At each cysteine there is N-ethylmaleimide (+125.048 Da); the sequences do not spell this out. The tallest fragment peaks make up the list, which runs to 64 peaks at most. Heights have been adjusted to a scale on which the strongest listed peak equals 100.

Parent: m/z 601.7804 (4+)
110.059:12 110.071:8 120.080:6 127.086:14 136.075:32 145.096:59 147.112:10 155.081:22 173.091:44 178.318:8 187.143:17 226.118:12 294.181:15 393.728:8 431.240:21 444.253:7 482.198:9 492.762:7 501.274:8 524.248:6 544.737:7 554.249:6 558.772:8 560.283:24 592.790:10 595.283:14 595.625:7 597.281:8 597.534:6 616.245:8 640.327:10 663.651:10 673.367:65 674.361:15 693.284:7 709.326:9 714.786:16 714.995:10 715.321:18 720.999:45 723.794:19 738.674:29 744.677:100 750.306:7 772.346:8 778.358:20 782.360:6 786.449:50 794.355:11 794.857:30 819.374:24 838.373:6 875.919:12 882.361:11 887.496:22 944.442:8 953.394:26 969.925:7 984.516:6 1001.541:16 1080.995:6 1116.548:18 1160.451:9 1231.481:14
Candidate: unknown

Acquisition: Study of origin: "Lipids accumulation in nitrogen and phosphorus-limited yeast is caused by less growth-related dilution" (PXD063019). The study's record names Yarrowia lipolytica and Rhodotorula toruloides. Cleaved with trypsin. Which fragmentation method? HCD.